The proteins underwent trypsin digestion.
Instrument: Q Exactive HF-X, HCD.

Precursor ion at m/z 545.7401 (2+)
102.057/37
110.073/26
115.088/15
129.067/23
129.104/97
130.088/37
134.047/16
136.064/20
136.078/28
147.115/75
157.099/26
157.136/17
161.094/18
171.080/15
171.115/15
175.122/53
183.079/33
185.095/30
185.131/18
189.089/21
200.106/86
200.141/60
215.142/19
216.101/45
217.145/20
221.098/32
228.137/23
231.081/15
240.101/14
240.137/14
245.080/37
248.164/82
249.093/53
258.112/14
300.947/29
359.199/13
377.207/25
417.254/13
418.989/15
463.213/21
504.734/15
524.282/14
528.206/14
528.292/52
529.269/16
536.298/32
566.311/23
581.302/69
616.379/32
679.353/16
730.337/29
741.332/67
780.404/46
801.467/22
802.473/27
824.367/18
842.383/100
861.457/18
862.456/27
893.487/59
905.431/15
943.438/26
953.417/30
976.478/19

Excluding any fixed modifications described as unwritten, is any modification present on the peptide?
The answer is yes: oxidation on M1 and carbamidomethylation on C4.

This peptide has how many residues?
Its length is 9 residues.

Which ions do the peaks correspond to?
{"y1": 147.115, "y2": 248.164, "y3": 377.207, "y4": 524.282, "y5": 581.302, "y6": 741.332, "y7": 842.383, "y8": 943.438, "b2": 249.093, "y1-H2O": 129.104, "y1-NH3": 130.088, "y3-H2O": 359.199, "y7-H2O": 824.367, "y8-H2O(2+)": 463.213, "b2-CH4SO": 185.095, "b2-H2O": 231.081, "a2": 221.098, "imm E": 102.057}

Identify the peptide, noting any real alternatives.
#1 M(+15.99)TTC(+57.02)GFETK (0.99)

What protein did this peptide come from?
Uncharacterized protein (BTBSAS_40052, A0A2X0QXV9, Brochothrix thermosphacta), residues 32 to 40; number of other genes with the same peptide: 1.